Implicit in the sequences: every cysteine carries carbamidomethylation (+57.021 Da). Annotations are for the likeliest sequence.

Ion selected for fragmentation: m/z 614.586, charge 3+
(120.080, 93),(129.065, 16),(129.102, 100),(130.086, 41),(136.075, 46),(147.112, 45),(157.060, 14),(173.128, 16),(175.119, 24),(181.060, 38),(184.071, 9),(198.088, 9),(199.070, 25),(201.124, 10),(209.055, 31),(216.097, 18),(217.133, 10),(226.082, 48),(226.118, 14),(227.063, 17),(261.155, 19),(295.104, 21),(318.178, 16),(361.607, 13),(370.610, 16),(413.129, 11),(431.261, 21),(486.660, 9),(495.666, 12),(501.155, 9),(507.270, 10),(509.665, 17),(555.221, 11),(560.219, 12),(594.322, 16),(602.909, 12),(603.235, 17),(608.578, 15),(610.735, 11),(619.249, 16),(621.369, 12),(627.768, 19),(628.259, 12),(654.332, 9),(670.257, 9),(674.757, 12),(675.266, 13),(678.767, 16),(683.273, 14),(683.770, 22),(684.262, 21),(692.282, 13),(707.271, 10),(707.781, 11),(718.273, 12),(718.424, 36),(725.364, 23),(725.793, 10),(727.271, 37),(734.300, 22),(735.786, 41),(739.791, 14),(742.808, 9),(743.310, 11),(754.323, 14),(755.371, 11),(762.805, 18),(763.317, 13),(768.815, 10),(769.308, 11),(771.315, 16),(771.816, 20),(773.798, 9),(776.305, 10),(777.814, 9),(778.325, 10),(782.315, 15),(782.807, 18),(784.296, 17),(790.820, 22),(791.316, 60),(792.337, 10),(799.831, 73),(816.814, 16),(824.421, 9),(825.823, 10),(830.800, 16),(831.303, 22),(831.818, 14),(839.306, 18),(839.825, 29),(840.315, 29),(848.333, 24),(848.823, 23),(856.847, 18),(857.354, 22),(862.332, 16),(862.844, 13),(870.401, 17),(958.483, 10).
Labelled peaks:
- 147.112: y1
- 261.155: y2
- 318.178: y3
- 431.261: y4
- 594.322: y5
- 725.364: y6
- 824.421: y7
- 692.282: y11^2+
- 742.808: y12^2+
- 771.315: y13^2+
- 799.831: y14^2+
- 856.847: y15^2+
- 129.102: y1-H2O
- 130.086: y1-NH3
- 683.273: y11-H2O^2+
- 683.770: y11-NH3^2+
- 734.300: y12-NH3^2+
- 762.805: y13-NH3^2+
- 790.820: y14-H2O^2+
- 791.316: y14-NH3^2+
- 848.333: y15-NH3^2+
- 226.082: b2-H2O
- 227.063: b2-NH3
- 216.097: a2
- 608.578: prec-H2O^3+
- 120.080: F immonium
- 136.075: Y immonium
- 743.310: y12^2+ isotope
- 771.816: y13^2+ isotope
- 857.354: y15^2+ isotope
Possible peptides:
1. ENGGTENMFVMYLGNK plus a calcium ion in place of two protons (+37.947 Da), site not determined: high, 90%
Source protein: Laminin subunit alpha-3 (LAMA3, Q16787) | Precursor neutral mass: 1840.736 Da

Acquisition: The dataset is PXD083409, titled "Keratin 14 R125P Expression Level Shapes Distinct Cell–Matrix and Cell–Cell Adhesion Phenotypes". Species: Homo sapiens. Experimental condition: material: integrin adhesion complexes from keratinocytes; time: 72 h culture; extract: DTBP-crosslinked integrin adhesion complex isolation, in-gel trypsin digestion. Digestion protease: trypsin. MS instrument: Q Exactive HF.